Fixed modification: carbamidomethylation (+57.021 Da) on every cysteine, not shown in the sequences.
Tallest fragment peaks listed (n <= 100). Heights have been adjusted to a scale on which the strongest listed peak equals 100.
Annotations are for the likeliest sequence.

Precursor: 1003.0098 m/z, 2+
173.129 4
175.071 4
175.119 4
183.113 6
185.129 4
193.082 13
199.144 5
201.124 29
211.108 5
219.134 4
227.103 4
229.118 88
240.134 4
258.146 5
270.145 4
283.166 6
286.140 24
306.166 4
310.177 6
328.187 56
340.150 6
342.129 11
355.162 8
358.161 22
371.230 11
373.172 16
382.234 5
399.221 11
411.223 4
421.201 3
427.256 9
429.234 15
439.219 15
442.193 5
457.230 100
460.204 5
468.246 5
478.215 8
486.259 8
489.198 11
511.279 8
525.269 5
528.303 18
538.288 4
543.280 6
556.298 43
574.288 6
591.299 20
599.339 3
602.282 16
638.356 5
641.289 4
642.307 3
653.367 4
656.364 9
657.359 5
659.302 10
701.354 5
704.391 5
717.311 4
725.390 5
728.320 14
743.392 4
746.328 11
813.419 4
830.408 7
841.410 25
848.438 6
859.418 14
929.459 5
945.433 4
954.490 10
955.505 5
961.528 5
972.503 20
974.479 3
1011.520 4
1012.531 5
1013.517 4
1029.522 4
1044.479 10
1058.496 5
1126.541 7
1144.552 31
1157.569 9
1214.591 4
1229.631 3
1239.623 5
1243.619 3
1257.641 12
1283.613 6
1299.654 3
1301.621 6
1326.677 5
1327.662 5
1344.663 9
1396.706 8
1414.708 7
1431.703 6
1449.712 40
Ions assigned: 175.07 y(2)-H2O | 193.08 y(2) | 201.12 a(2) | 211.11 b(2)-H2O | 227.10 int(PE) | 229.12 b(2) | 240.13 int(LGS-H2O) | 258.15 int(LGS) | 286.14 int(IGD) | 306.17 y(3) | 310.18 b(3)-H2O | 328.19 b(3) | 340.15 int(EVE-H2O) | 342.13 int(PED) | 358.16 int(EVE) | 371.23 int(LGSI) | 373.17 int(GDLS) | 399.22 int(IIGD) | 429.23 a(4) | 439.22 b(4)-H2O | 457.23 b(4) | 460.20 y(5)-H2O | 478.22 y(5) | 489.20 int(PEDF) | 528.30 a(5) | 538.29 b(5)-H2O | 556.30 b(5) | 591.30 y(6) | 602.28 int(PEDFL) | 659.30 int(PEDFLG) | 704.39 y(7) | 848.44 y(9) | 961.53 y(10) | 1044.48 b(9) | 1157.57 b(10) | 1214.59 b(11) | 1283.61 b(12)-H2O | 1301.62 b(12) | 1396.71 b(13)-H2O | 1414.71 b(13) | 1431.70 y(14)-H2O | 1449.71 y(14)
First choice: VEVEVPEDFLGSIIGDLSS (prob. 98%)
Formula: C89H141N19O33
Peptide ends: one end was not made by the enzyme
Order not fixed by the main ion series: V1-E2, P6-F9, G15-D16

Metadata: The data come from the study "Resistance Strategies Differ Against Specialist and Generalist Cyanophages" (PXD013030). Sample details: organism: Synechococcus; treatment: cyanophage infection. Proteins were cut into peptides with trypsin. The instrument in this experiment was Q Exactive; ions were fragmented by HCD.